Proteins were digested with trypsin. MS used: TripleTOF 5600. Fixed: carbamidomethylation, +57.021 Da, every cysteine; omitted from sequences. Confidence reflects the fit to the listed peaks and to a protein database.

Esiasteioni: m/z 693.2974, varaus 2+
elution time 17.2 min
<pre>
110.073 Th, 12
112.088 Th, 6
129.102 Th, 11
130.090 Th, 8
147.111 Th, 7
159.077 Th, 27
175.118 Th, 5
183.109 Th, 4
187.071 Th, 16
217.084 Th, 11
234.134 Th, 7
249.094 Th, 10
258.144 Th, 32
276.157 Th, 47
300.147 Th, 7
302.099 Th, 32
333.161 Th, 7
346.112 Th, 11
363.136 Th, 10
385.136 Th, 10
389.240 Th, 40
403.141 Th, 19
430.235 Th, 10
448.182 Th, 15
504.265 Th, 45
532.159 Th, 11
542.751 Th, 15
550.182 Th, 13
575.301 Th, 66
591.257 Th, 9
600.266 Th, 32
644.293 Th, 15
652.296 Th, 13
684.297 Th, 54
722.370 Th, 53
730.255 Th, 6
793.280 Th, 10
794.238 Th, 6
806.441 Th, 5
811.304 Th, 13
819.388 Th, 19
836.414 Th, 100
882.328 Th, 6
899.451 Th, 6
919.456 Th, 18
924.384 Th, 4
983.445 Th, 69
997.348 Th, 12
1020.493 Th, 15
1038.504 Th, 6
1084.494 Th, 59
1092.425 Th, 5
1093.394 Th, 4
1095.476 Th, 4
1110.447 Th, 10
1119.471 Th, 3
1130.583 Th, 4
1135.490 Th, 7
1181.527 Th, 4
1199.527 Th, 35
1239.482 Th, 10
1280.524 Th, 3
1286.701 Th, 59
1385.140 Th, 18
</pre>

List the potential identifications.
DADTM(+15.99)NFADIEK
Reliability: secure, 99%
Next best: n/a

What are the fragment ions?
129.102 y1-H2O
147.111 y1
159.077 a2
187.071 b2
217.084 internal-DT
258.144 y2-H2O
276.157 y2
302.099 b3
385.136 b4-H2O
389.240 y3
403.141 b4
448.182 internal-NFAD
504.265 y4
542.751 y9^2
550.182 b5
575.301 y5
591.257 y10-H2O^2
600.266 y10^2
684.297 parent-H2O^2
722.370 y6
793.280 b7-H2O
811.304 b7
819.388 y7-NH3
836.414 y7
882.328 b8
919.456 y8-CH4SO
983.445 y8
997.348 b9
1020.493 y9-CH4SO
1084.494 y9
1092.425 b10-H2O
1093.394 b10-NH3
1110.447 b10
1181.527 y10-H2O
1199.527 y10
1239.482 b11